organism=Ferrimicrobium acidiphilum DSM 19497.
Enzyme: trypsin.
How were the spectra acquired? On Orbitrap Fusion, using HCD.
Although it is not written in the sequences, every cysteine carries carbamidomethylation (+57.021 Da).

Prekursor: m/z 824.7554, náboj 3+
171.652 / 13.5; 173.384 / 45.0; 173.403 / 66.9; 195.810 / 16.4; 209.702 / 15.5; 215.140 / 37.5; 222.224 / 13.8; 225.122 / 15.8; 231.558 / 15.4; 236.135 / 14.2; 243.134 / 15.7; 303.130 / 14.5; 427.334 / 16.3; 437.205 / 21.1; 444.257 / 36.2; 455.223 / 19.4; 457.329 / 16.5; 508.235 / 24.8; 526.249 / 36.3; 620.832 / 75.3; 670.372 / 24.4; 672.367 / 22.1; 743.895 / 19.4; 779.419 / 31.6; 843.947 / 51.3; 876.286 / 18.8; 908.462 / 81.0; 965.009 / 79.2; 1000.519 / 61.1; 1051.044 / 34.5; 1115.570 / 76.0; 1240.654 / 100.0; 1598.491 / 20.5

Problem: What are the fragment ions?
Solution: a2 at 215.14; b2-H2O at 225.12; b2 at 243.13; y4 at 444.26; b5-H2O at 526.25; y11^2+ at 620.83; y12^2+ at 670.37; y6 at 672.37; y13^2+ at 743.90; y14^2+ at 779.42; y15^2+ at 843.95; y16^2+ at 908.46; y17^2+ at 965.01; y18^2+ at 1000.52; y19^2+ at 1051.04; y20^2+ at 1115.57; y11 at 1240.65

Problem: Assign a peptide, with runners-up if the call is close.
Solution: EIETALEEAFVPDLKDLDPTAR
Match probability: 99%
Other possibilities: none